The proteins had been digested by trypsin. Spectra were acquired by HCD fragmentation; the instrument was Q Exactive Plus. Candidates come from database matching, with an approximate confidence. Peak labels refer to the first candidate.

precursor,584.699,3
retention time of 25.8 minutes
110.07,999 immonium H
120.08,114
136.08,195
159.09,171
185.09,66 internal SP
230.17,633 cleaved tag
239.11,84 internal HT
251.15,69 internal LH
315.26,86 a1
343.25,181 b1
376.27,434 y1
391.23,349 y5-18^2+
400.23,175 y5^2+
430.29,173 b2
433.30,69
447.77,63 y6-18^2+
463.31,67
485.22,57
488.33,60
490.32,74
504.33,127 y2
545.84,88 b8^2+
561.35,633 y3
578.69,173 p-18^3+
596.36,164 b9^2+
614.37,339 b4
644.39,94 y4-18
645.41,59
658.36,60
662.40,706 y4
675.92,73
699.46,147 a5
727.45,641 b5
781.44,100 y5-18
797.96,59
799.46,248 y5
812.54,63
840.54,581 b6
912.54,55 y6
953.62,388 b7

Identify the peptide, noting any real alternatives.
1. [+229.1629]-ISPSILLHTGQK[+229.1629] [99%]

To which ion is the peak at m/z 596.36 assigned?
Peak at m/z 596.36, assigned b9^2+: the first 9 residues (ISPSILLHT), charge 2+.

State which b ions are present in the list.
b1, b2, b4, b5, b6, b7, b8 and b9.

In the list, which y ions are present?
y1, y2, y3, y4, y5 and y6.

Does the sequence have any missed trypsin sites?
Zero.